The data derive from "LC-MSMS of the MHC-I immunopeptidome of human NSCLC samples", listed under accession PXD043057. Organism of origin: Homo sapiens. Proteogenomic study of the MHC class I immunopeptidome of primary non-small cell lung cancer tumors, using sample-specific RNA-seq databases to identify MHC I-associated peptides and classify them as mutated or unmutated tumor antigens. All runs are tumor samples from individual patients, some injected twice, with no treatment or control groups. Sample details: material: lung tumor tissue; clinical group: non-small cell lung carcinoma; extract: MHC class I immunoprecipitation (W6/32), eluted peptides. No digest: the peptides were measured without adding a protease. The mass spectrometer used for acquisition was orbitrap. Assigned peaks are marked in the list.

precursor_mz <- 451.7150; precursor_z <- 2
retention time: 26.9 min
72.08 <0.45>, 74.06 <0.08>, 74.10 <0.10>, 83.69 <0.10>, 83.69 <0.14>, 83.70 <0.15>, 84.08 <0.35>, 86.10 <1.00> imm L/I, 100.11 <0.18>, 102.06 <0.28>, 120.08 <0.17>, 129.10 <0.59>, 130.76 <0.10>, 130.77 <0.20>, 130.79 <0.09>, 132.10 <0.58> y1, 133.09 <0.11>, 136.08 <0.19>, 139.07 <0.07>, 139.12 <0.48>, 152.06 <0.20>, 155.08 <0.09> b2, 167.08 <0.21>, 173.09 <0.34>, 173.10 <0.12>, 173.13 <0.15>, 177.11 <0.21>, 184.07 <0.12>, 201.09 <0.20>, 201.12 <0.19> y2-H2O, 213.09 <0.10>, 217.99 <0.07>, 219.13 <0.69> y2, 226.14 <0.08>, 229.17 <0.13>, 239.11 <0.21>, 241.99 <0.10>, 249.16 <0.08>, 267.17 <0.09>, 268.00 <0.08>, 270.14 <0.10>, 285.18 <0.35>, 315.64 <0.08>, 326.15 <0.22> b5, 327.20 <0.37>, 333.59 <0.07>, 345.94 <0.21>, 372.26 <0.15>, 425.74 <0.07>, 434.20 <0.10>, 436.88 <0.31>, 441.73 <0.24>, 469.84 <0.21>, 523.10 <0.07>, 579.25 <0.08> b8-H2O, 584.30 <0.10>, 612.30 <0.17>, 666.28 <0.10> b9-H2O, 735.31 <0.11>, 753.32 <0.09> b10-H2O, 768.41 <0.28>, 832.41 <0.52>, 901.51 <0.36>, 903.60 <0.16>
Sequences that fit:
1. GPGGGPSSSSI (confidence 75%)
2. THSPSSSSI (confidence 15%)